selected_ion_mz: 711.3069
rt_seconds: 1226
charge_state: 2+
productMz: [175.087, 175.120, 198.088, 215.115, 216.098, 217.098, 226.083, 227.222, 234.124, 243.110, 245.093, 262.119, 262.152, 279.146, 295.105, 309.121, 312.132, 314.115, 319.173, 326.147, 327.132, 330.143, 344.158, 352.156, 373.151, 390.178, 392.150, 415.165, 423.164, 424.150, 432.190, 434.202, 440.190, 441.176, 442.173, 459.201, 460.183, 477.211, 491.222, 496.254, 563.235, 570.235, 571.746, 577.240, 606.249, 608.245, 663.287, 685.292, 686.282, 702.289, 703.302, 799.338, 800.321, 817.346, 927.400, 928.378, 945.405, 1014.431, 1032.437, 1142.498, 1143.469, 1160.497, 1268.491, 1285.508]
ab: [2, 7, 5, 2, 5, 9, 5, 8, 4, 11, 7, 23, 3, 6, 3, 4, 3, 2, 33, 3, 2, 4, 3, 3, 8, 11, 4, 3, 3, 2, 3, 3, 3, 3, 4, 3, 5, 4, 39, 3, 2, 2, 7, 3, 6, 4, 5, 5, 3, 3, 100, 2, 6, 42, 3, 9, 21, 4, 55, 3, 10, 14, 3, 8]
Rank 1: FNQSQNPDGDGSR [99%]
Mods: none
Error: +1.8 ppm
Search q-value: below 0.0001
From protein: Transferrin receptor protein 1 (tfr1b, A0AB32TIL0)
Organism: Danio rerio
Order taken from the database: F1-N2
Peak assignments: {"y7": 703.302, "y10": 1032.437, "y8": 817.346, "y5": 491.222, "y3": 319.173, "b2": 262.119, "y9": 945.405, "y11": 1160.497, "b3": 390.178, "int. NQ": 243.110, "y11-NH3": 1143.469, "y9-NH3": 928.378, "b3-NH3": 373.151, "y11-H2O(2+)": 571.746, "b2-NH3": 245.093, "y1": 175.120, "y6": 606.249, "y8-NH3": 800.321, "b4-NH3": 460.183, "y7-H2O": 685.292, "int. QS-H2O": 198.088, "int. QS": 216.098, "b4": 477.211, "int. NQS": 330.143, "a2": 234.124, "y10-H2O": 1014.431, "int. QSQ-H2O": 326.147, "y4": 434.202, "y7-NH3": 686.282, "y7(2+)": 352.156, "int. QSQ": 344.158, "y9-H2O": 927.400, "b4-H2O": 459.201, "int. NQS-H2O": 312.132, "y2": 262.152, "int. NPD": 327.132, "int. NQ-CO": 215.115, "b7-NH3": 799.338}

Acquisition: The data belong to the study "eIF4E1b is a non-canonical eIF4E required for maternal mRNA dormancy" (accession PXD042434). The biological source of the sample is Danio rerio. Protein digestion was performed with trypsin. Frag. method: HCD.